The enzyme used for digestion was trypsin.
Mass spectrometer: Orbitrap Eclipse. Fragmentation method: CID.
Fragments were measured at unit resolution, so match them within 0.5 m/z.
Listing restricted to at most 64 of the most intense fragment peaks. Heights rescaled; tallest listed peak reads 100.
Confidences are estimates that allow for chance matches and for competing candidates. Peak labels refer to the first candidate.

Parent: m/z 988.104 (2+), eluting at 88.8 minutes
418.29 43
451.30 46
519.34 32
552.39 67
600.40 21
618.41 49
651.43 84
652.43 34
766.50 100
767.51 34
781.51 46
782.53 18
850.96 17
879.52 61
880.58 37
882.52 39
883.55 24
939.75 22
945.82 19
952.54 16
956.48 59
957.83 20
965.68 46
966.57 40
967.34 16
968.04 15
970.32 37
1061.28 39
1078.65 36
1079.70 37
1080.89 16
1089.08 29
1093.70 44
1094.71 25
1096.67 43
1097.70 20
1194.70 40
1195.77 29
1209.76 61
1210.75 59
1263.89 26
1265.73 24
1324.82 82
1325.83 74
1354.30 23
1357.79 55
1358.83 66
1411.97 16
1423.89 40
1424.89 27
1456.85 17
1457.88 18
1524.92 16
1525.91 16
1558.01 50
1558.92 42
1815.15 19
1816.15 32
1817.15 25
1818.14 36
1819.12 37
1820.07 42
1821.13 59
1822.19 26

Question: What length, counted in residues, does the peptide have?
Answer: Residue count: 12.

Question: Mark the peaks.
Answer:
y1 +K(tmtpro): 451.30
y2 +T: 552.39
y3 +V: 651.43
y4 +D: 766.50
y5 +I: 879.52
y7 +TL: 1093.70
y8 +T: 1194.70
y9 +Y: 1357.79
y10 +V: 1456.85
y11 +T: 1558.01
b1 +(tmtpro)-L: 418.29
b2 +T: 519.34
b3 +V: 618.41
b4 +Y: 781.51
b5 +T: 882.52
b7 +TL: 1096.67
b8 +I: 1209.76
b9 +D: 1324.82
b10 +V: 1423.89
b11 +T: 1524.92
b3-H2O: 600.40
b7-H2O: 1078.65
y3 13C: 652.43
y4 13C: 767.51
b4 13C: 782.53
y5 13C: 880.58
b5 13C: 883.55
y7 13C: 1094.71
b7 13C: 1097.70
y8 13C: 1195.77
b8 13C: 1210.75
b9 13C: 1325.83
b10 13C: 1424.89
y10 13C: 1457.88
b11 13C: 1525.91
y11 13C: 1558.92

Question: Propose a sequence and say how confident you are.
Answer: (tmtpro)-LTVYTTLIDVTK(tmtpro)
Confidence: almost certain

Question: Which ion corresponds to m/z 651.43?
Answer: m/z 651.43 is identified as y3, representing the last 3 residues (VTK), charge 1+.

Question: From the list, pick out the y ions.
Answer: y1, y2, y3, y4, y5, y7, y8, y9, y10 and y11.

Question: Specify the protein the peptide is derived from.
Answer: Acid ceramidase (ASAH1, Q13510), residues 367 to 378.

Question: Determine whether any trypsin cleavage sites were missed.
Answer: No.